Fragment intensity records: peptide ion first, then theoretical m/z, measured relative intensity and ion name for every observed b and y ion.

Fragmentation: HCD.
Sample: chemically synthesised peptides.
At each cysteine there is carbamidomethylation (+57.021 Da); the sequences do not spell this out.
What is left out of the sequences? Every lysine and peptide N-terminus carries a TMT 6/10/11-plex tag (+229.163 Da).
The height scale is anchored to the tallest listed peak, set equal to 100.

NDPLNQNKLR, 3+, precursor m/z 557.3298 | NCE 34
175.119 [7.0] y_1
344.213 [3.0] b_1
459.240 [58.0] b_2
501.306 [1.0] y_6²⁺
556.293 [5.0] b_3
606.375 [100.0] y_8²⁺
663.888 [2.0] y_9²⁺
669.377 [4.0] b_4
691.893 [3.0] b_8²⁺
748.435 [5.0] b_9²⁺
783.420 [1.0] b_5

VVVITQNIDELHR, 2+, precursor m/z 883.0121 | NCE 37
175.119 [80.0] y_1
312.178 [12.0] y_2
329.239 [100.0] b_1
425.262 [24.0] y_3
428.307 [85.0] b_2
527.375 [62.0] b_3
554.305 [61.0] y_4
640.460 [25.0] b_4
669.331 [7.0] y_5
741.507 [10.0] b_5
782.416 [3.0] y_6
869.566 [4.0] b_6
896.458 [5.0] y_7
983.609 [4.0] b_7
1024.517 [5.0] y_8
1125.565 [13.0] y_9
1211.720 [4.0] b_9
1238.649 [11.0] y_10
1337.717 [11.0] y_11
1340.762 [3.0] b_10
1436.786 [9.0] y_12

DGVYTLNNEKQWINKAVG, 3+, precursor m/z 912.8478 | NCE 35
345.197 [100.0] b_1
402.219 [69.0] b_2
501.287 [91.0] b_3
603.403 [28.0] y_4
664.350 [55.0] b_4
717.446 [52.0] y_5
751.466 [16.0] y_9²⁺
765.398 [52.0] b_5
796.938 [25.0] b_10²⁺
815.988 [4.0] y_10²⁺
830.530 [26.0] y_6
860.967 [30.0] b_11²⁺
873.009 [5.0] y_11²⁺
878.482 [28.0] b_6
930.031 [3.0] y_12²⁺
954.007 [19.0] b_12²⁺
986.573 [7.0] y_13²⁺
992.525 [19.0] b_7
1010.549 [9.0] b_13²⁺
1016.609 [22.0] y_7
1037.096 [5.0] y_14²⁺
1067.570 [12.0] b_14²⁺
1106.568 [11.0] b_8
1118.628 [6.0] y_15²⁺
1144.668 [12.0] y_8
1168.162 [5.0] y_16²⁺
1196.673 [5.0] y_17²⁺
1235.611 [15.0] b_9
1281.718 [5.0] b_16²⁺

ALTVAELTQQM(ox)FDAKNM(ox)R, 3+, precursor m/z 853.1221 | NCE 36
175.119 [26.0] y_1
301.207 [61.0] b_1
322.154 [3.0] y_2
414.291 [46.0] b_2
432.750 [33.0] y_5²⁺
436.197 [3.0] y_3
490.263 [2.0] y_6²⁺
515.339 [54.0] b_3
563.797 [3.0] y_7²⁺
614.407 [57.0] b_4
685.445 [57.0] b_5
793.455 [3.0] y_4
814.487 [100.0] b_6
864.492 [6.0] y_5
927.571 [40.0] b_7
979.519 [3.0] y_6
1028.619 [22.0] b_8
1061.585 [2.0] b_15²⁺
1126.588 [4.0] y_7
1156.677 [10.0] b_9
1192.124 [2.0] b_17²⁺
1284.736 [6.0] b_10
1431.771 [1.0] b_11
1693.867 [2.0] b_13

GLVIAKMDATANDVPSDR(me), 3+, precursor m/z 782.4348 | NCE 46
189.135 [100.0] y_1
287.192 [48.0] b_1
304.162 [4.0] y_2
400.276 [74.0] b_2
488.246 [27.0] y_4
499.344 [69.0] b_3
520.865 [11.0] b_6²⁺
587.315 [64.0] y_5
612.428 [31.0] b_4
643.899 [31.0] b_8²⁺
679.418 [5.0] b_9²⁺
683.465 [15.0] b_5
702.342 [4.0] y_6
729.941 [3.0] b_10²⁺
816.385 [2.0] y_7
822.481 [3.0] b_12²⁺
879.995 [5.0] b_13²⁺
1059.506 [10.0] y_10

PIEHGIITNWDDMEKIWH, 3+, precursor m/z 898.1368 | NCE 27
156.077 [100.0] y_1
342.156 [66.7] y_2
382.219 [33.3] b_5²⁺
438.761 [33.3] b_6²⁺
495.303 [33.3] b_7²⁺
569.350 [16.7] b_3
594.308 [16.7] y_7²⁺
602.848 [16.7] b_9²⁺
753.401 [16.7] b_11²⁺
810.915 [33.3] b_12²⁺
876.514 [16.7] b_6
1119.585 [33.3] b_15²⁺
1176.127 [66.7] b_16²⁺
1269.167 [50.0] b_17²⁺

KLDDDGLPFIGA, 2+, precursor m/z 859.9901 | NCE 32
147.076 [2.0] y_2
260.160 [17.0] y_3
407.229 [2.0] y_4
504.282 [27.0] y_5
551.811 [28.0] b_6²⁺
587.428 [5.0] b_1
608.353 [100.0] b_7²⁺
656.879 [41.0] b_8²⁺
700.512 [2.0] b_2
730.414 [45.0] b_9²⁺
786.956 [6.0] b_10²⁺
815.539 [4.0] b_3
930.566 [4.0] b_4
1045.593 [6.0] b_5
1102.615 [8.0] b_6
1215.698 [21.0] b_7